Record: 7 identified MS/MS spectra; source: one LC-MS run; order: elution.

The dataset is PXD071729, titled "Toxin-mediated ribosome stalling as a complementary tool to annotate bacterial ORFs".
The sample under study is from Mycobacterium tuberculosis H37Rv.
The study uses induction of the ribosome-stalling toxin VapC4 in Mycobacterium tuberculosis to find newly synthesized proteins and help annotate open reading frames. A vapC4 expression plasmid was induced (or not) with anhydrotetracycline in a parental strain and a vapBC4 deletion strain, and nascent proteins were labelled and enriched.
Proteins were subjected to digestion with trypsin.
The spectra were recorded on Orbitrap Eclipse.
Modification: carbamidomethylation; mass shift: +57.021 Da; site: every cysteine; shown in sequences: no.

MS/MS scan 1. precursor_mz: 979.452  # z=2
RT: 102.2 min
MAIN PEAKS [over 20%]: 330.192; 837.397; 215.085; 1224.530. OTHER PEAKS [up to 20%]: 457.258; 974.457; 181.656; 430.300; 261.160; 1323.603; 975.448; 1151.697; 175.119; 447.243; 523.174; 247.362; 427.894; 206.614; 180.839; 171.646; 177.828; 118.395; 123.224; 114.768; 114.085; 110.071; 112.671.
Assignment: MTVQSSVSYHPYEMAAR with an M+1 precursor
Est. probability: 90%
Elemental formula: C84H129N23O27S2
Calculated monoisotopic mass: 1955.8870 Da
Share of listed intensity explained: 34%
From protein: Hydroxymycolate synthase MmaA4 (mmaA4, Q79FX8)
Taxon: Mycobacterium tuberculosis
Neutral mass: 1956.889 Da (M+1 peak)
Identified fragments:
837.397  y7
215.085  b2-H2O
1224.530  y10
974.457  y8
1323.603  y11
175.119  y1
110.071  imm(H)

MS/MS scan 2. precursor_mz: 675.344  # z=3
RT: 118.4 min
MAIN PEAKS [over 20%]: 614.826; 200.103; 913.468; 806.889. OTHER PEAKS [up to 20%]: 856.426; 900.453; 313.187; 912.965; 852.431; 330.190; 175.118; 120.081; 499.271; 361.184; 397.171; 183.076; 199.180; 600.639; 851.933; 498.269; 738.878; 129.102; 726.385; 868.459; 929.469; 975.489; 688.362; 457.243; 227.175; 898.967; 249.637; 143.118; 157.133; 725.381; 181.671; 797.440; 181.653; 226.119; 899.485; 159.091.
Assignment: AQLVGPDDPRPW(+3.99)LVDGER
Est. probability: 85%
Elemental formula: C88H138N26O29
Calculated monoisotopic mass: 2023.0123 Da
Share of listed intensity explained: 58%
From protein: Conserved protein (Rv1875, O07754)
Taxon: Mycobacterium tuberculosis
Neutral mass: 2023.010 Da
Identified fragments:
614.826  y10 2+
200.103  b2
806.889  y14 2+
856.426  y15 2+
313.187  b3
912.965  y16 2+
852.431  b16-H2O 2+ M+1
175.118  y1
361.184  y3
183.076  b2-NH3
851.933  b16-H2O 2+
975.489  y8
688.362  y6
725.381  b13 2+
159.091  imm(W)

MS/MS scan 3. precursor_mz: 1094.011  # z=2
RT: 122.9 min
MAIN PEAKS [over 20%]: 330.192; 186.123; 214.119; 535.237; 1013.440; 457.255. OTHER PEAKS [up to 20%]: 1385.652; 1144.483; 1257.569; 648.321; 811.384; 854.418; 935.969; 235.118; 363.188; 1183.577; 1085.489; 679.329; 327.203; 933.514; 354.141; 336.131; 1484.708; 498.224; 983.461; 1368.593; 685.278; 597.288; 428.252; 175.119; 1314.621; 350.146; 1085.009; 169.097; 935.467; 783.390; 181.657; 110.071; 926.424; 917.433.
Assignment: NVITNCVQLMSDYIGDSEK with an M+1 precursor
Est. probability: 99%
Elemental formula: C91H148N24O34S2
Calculated monoisotopic mass: 2185.0031 Da
Share of listed intensity explained: 43%
From protein: 4-hydroxyphenylalkanoate adenylyltransferase (fadD29, P95141)
Taxon: Mycobacterium tuberculosis
Neutral mass: 2186.007 Da (M+1 peak)
Identified fragments:
186.123  a2
214.119  b2
535.237  y5
1013.440  y9
1144.483  y10
1257.569  y11
648.321  y6
811.384  y7
363.188  y3
327.203  b3
1484.708  y13
498.224  y9-H2O 2+
1368.593  y12-NH3
428.252  b4
1085.009  precursor-NH3 2+
783.390  b7-H2O

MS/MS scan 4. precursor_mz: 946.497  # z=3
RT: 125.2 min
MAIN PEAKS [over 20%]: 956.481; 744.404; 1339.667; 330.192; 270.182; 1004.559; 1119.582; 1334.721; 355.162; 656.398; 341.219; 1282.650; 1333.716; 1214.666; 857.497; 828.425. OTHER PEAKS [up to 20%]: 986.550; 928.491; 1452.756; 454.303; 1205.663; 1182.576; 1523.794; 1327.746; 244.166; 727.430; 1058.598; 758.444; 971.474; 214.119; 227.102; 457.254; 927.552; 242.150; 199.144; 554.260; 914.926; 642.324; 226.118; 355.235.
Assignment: AALRDDSVQPEQAQLDIEVTNVLSPK with an M+1 precursor
Est. probability: 90%
Elemental formula: C121H202N34O44
Calculated monoisotopic mass: 2835.4614 Da
Share of listed intensity explained: 34%
From protein: Uncharacterized protein Rv0883c (Rv0883c, P9WKQ7)
Taxon: Mycobacterium tuberculosis
Neutral mass: 2836.469 Da (M+1 peak)
Identified fragments:
956.481  b9
355.162  internal-QPE
1282.650  y23-NH3 2+
1214.666  y11
828.425  b8
986.550  y9
928.491  a9
1182.576  b11
1327.746  y12
244.166  y2
758.444  y7
554.260  internal-PEQAQ
642.324  b6

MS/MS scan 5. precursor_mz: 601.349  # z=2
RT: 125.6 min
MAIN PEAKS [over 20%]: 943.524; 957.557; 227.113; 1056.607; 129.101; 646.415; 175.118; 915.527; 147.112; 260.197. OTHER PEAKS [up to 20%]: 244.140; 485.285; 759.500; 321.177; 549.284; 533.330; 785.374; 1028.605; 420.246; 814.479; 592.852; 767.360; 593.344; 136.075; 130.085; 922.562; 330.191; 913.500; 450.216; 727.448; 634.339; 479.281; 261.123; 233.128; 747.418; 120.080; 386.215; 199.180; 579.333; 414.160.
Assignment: SRPLITNMIR with an M+1 precursor
Est. probability: 99%
Elemental formula: C51H93N17O14S
Calculated monoisotopic mass: 1199.6809 Da
Share of listed intensity explained: 23%
From protein: Probable chromosome-partitioning protein ParB (parB, P9WIJ9)
Taxon: Mycobacterium tuberculosis
Neutral mass: 1200.683 Da (M+1 peak)
Identified fragments:
957.557  y8
227.113  b2-NH3
175.118  y1
244.140  b2
913.500  b8
634.339  y5
479.281  y8 2+
747.418  y6

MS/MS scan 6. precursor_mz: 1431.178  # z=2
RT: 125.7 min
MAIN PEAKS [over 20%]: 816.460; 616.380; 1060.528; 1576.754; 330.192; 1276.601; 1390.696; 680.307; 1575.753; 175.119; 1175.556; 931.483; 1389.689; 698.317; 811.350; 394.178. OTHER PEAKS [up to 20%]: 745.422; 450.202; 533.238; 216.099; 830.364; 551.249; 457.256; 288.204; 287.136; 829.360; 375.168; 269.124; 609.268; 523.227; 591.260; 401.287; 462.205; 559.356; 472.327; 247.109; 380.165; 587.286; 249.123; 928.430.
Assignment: ASQYTFMVENIGELTDEDAEGSALLR with an M+2 precursor
Est. probability: 99%
Elemental formula: C122H191N31O46S
Calculated monoisotopic mass: 2858.3280 Da
Share of listed intensity explained: 82%
From protein: ESX-1 secretion-associated protein EspH (espH, O69732)
Taxon: Mycobacterium tuberculosis
Neutral mass: 2860.341 Da (M+2 peak)
Identified fragments:
816.460  y8
616.380  y6
1060.528  y10
1576.754  y15 M+1
1276.601  y12
1390.696  y13 M+1
680.307  b6-H2O
1575.753  y15
175.119  y1
1175.556  y11
931.483  y9
1389.689  y13
698.317  b6
811.350  b7-H2O
745.422  y7
450.202  b4
533.238  b5-H2O
216.099  internal-SQ
830.364  b7 M+1
551.249  b5
288.204  y2
287.136  b3
829.360  b7
269.124  b3-H2O
401.287  y3
559.356  y5
472.327  y4
380.165  internal-TFM
249.123  internal-TF
928.430  b8

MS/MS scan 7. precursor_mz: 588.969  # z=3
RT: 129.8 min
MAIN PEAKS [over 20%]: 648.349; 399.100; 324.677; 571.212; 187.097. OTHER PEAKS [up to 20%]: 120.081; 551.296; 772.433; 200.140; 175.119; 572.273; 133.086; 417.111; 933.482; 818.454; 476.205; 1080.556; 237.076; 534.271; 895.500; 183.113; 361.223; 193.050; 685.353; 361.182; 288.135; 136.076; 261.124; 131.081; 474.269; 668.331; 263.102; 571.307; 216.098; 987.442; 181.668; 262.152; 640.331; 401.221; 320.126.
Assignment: NTDQLLFDGLPW(+3.99)VSR
Est. probability: 90%
Elemental formula: C79H121N21O25
Calculated monoisotopic mass: 1763.8842 Da
Share of listed intensity explained: 54%
From protein: Arginine deiminase (arcA, P9WQ05)
Taxon: Mycobacterium tuberculosis
Neutral mass: 1763.885 Da
Identified fragments:
648.349  y5
324.677  y5 2+
120.081  imm(F)
551.296  y4
175.119  y1
572.273  b5
933.482  y8
818.454  y7
1080.556  y9
534.271  y4-NH3
361.223  y3
685.353  b6
288.135  internal-PW(+3.99)
668.331  b6-NH3
263.102  internal-FD
216.098  b2
987.442  b9-NH3
262.152  y2
401.221  y7-NH3 2+
320.126  internal-FDG